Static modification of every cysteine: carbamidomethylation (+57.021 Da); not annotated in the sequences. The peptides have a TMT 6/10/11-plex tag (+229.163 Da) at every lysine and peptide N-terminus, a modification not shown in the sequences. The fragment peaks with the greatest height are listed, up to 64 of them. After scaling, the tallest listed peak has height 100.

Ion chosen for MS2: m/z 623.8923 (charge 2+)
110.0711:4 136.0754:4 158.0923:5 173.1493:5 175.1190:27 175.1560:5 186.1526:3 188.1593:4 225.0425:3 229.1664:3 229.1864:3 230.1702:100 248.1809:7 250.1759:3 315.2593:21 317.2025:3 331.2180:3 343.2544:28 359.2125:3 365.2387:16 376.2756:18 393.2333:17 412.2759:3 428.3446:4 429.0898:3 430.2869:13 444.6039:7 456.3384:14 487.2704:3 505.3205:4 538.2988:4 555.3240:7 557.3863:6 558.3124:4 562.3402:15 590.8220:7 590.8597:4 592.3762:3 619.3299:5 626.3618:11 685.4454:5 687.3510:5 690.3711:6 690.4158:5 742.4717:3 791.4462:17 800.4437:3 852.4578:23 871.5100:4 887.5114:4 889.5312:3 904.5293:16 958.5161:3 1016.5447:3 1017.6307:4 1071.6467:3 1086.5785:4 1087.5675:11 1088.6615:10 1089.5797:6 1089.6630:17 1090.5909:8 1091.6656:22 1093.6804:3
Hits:
1) IITQGEK - 0.99
Chemical formula: C50[13C]8H101N11[15N]2O16
Theoretical neutral mass: 1245.7698 Da
Matched intensity: 44%
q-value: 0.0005
From protein: cAMP-dependent protein kinase type II-alpha regulatory subunit (Prkar2a, P12368)
Residues: 285-291
Taxon: Rattus norvegicus
Observed mass: 1245.770 Da
Peak annotations: {"230.1702": "whole tag", "343.2544": "b1", "315.2593": "a1", "376.2756": "y1", "791.4462": "y5", "904.5293": "y6", "562.3402": "y3", "456.3384": "b2", "557.3863": "b3", "685.4454": "b4", "871.5100": "b6", "505.3205": "y2", "428.3446": "a2", "887.5114": "y6-NH3", "742.4717": "b5"}

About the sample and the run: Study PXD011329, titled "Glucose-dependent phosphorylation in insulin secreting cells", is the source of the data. The sample was obtained from Rattus norvegicus. Sample conditions: strain: INS-1E; material: cell lysate; medium: Krebs-Ringer bicarbonate HEPES buffer; multiplexed conditions: high glucose 16.7 mM and low glucose 2.5 mM at 5, 30 and 60 min. Proteins were subjected to digestion with trypsin. Spectra from LTQ Orbitrap Elite.